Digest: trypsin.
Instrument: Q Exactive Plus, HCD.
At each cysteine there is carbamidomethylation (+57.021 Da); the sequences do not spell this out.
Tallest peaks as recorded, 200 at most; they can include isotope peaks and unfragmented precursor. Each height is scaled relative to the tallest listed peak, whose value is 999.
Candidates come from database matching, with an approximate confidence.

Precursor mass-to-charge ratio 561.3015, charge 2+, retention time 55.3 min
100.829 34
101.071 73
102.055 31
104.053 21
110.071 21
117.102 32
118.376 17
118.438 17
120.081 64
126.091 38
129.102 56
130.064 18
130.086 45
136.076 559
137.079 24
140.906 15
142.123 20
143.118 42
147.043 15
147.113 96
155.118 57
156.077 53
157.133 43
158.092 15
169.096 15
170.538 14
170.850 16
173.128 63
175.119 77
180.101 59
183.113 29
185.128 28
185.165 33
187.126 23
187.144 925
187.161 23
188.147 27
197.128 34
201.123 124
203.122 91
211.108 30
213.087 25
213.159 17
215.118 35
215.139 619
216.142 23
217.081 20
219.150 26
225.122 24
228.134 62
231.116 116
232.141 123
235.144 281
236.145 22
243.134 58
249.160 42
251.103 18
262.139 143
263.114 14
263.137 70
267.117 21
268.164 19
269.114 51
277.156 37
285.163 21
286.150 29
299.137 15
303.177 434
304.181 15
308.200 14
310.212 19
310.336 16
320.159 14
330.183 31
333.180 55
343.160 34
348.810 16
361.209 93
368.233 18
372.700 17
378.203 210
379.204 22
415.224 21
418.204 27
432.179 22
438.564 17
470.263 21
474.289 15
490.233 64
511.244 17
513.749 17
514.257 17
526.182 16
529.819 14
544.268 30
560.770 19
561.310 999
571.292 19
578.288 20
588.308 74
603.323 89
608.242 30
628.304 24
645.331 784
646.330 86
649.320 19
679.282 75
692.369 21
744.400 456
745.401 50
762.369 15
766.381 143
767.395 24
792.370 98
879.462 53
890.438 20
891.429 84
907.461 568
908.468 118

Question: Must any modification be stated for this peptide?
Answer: Negative.

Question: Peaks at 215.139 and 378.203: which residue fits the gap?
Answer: With a residue mass of 163.063, tyrosine (Y) matches the gap of 163.064.

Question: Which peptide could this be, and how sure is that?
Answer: TLYVGGLDQR
Confidence: 0.99

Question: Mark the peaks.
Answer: 101.071: imm(Q), 136.076: imm(Y), 137.079: imm(Y) M+1, 158.092: y(1)-NH3, 175.119: y(1), 187.144: a(2), 188.147: a(2) M+1, 197.128: b(2)-H2O, 215.139: b(2), 216.142: b(2) M+1, 228.134: internal GGL, 235.144: internal YV-CO, 236.145: internal YV-CO M+1, 249.160: internal LY-CO, 263.137: internal YV, 277.156: internal LY, 286.150: y(2)-NH3, 303.177: y(2), 304.181: y(2) M+1, 320.159: internal YVG, 343.160: internal GGLD, 372.700: y(7) 2+, 378.203: b(3), 379.204: b(3) M+1, 418.204: y(3), 514.257: y(4)-NH3, 588.308: y(5), 628.304: y(6)-NH3, 645.331: y(6), 646.330: y(6) M+1, 744.400: y(7), 745.401: y(7) M+1, 890.438: y(8)-NH3, 907.461: y(8), 908.468: y(8) M+1

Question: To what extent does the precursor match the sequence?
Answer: The error is +0.7 ppm, given a calculated m/z of 561.3011.

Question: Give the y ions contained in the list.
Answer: y1, y2, y3, y5, y6, y7 and y8.

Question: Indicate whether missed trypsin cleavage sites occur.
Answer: No site was missed.